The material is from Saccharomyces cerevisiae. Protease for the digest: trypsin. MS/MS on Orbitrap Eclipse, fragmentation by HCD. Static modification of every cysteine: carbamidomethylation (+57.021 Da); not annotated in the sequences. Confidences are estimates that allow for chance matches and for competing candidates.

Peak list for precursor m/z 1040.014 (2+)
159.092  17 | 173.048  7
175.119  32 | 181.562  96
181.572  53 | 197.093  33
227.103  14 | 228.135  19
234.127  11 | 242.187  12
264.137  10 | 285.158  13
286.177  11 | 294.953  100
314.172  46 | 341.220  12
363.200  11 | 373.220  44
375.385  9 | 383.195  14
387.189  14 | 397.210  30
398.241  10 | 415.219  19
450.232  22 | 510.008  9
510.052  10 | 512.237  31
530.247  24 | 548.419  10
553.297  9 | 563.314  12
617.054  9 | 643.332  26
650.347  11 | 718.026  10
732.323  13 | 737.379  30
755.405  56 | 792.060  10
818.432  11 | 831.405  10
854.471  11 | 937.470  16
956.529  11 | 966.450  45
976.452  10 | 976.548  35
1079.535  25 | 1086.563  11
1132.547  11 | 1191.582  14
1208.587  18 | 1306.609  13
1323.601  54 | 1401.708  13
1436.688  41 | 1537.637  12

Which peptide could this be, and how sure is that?
[Acetyl]-TAVTDIIDELNDSSLSSTR
Reliability: confident, 99%
Alternative assignments: none

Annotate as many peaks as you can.
175.119: y1 +R; 363.200: y3 +ST; 450.232: y4 +S; 563.314: y5 +L; 650.347: y6 +S; 737.379: y7 +S; 966.450: y9 +ND; 1079.535: y10 +L; 1208.587: y11 +E; 1323.601: y12 +D; 1436.688: y13 +I; 314.172: b3 +[Acetyl]-TAV; 415.219: b4 +T; 530.247: b5 +D; 643.332: b6 +I; 197.093: b2-H2O; 397.210: b4-H2O; 512.237: b5-H2O; 286.177: a3; 228.135: internal-LN; 387.189: internal-AVTD

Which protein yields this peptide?
TEL2-interacting protein 2 (TTI2, P47168), residues 2 to 20.

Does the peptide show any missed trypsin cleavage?
No missed cleavages.

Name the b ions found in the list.
b3, b4, b5 and b6.